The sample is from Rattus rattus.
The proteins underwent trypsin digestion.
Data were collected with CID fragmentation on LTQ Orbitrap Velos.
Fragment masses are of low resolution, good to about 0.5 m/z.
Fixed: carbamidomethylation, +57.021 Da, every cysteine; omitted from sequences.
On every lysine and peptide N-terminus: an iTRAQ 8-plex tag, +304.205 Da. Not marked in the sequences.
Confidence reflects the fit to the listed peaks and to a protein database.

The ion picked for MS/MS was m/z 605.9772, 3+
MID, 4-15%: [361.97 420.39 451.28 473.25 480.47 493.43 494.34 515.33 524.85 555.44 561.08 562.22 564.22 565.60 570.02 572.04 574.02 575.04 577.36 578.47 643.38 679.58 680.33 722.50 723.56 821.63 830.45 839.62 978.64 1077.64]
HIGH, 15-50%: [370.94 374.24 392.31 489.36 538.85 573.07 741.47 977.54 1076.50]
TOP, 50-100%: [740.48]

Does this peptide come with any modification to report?
Yes, this peptide has oxidation on M6.

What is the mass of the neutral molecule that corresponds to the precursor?
1814.910 Da, calculated as (m/z − 1.00728) × 3.

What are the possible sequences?
SPDPEM(+15.99)VPQGSPVR - 0.99

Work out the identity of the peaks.
y7 2+ at 370.94; b1 at 392.31; y8 2+ at 420.39; b2 at 489.36; y5 at 515.33; b7 2+ at 538.85; y6 at 643.38; y7 at 740.48; y7 13C at 741.47; b5 at 830.45; y8 at 839.62; b6 at 977.54; b6 13C at 978.64; b7 at 1076.50; b7 13C at 1077.64

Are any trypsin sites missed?
No missed cleavages.

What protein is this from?
Protein transport protein sec16 (Sec16a, A0A8I5ZTA3, Rattus norvegicus), residues 2031 to 2044; number of other genes with the same peptide: 1.

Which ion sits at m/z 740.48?
The ion at m/z 740.48 is y7, corresponding to the last 7 residues (PQGSPVR), charge 1+.